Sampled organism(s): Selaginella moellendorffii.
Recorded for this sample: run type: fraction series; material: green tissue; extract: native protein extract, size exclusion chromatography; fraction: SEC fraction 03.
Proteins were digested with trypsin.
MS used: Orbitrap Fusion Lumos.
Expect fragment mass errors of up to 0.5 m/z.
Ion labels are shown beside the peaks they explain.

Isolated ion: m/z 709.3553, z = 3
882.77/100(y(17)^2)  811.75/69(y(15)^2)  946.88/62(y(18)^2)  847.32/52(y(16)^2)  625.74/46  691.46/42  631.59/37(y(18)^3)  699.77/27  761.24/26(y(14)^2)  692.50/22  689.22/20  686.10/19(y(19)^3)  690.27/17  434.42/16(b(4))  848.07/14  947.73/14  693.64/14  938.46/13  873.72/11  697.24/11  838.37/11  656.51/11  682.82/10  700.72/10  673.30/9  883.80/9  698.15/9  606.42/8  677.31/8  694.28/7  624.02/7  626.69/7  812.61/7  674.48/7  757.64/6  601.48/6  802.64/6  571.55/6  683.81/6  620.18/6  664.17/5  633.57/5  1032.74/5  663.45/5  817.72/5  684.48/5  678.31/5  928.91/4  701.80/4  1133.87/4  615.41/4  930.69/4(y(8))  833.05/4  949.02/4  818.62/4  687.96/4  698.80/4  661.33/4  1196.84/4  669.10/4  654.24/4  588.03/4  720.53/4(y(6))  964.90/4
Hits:
  AYQAATDTASTDLPPTHPIR (prob. 0.90)
Elemental formula: C92H144N26O32
Calculated mass: 2125.0440 Da
Matched intensity: 44%
Measured neutral mass: 2125.044 Da